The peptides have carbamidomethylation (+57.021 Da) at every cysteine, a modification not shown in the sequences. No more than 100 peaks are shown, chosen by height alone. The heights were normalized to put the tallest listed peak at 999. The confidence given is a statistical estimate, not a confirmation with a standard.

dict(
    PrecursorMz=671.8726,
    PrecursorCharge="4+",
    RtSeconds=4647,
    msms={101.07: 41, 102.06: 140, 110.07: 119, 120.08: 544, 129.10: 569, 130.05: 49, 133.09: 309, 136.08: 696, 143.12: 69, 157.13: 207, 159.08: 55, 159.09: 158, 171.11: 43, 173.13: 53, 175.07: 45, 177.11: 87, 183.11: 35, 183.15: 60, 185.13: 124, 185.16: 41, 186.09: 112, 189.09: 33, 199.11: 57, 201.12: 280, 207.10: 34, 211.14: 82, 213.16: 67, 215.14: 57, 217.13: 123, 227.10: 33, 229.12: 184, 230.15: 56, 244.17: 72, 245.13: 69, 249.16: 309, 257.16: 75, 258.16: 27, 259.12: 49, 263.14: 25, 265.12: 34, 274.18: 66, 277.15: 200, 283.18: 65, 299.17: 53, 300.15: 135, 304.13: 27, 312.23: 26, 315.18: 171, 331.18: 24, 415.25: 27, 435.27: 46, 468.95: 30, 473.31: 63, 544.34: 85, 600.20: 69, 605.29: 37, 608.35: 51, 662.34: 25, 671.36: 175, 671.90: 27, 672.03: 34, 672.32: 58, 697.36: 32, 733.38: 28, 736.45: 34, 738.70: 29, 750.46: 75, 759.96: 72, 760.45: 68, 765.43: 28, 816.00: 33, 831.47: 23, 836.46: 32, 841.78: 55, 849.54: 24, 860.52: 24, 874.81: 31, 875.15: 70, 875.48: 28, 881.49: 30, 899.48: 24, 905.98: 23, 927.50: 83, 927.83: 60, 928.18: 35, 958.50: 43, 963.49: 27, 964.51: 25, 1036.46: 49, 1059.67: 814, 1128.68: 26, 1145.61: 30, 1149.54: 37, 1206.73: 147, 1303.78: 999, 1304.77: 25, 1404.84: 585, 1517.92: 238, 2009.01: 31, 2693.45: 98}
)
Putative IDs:
- LYVEEFDASLLTPFPLLKAFKSR 90%
Molecular formula: C129H198N28O34
Calculated monoisotopic mass: 2683.4625 Da
Mass error: -0.5 ppm
Explained intensity: 57%
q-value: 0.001
Order taken from the database: L1-Y2, V3-S9, P15-L16, A19-R23
Annotated peaks:
ion	m/z
y5	608.35
y6	736.45
y7	849.54
y9	1059.67
y10	1206.73
y11	1303.78
y11(3+)	435.27
y12	1404.84
y12(3+)	468.95
y13	1517.92
y14(2+)	816.00
y14(3+)	544.34
b2	277.15
y2-NH3	245.13
y13-H2O(2+)	750.46
b9-H2O	1036.46
b10-H2O	1149.54
a2	249.16
internal AS	159.08
internal TP-CO	171.11
internal SL-CO	173.13
internal SL-H2O	183.11
internal PL-CO	183.15
internal TP	199.11
internal SL	201.12
internal PL	211.14
internal LT	215.14
internal VE	229.12
internal YV	263.14
immonium E	102.06
immonium F	120.08
immonium Y	136.08

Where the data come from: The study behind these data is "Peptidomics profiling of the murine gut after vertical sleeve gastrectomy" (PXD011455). Sample: Mus musculus. Sample conditions: extract: 80% acetonitrile supernatant, HLB solid phase extraction, reduced and alkylated peptides. The analysis was done without digesting the sample with a protease. Measured on Q Exactive.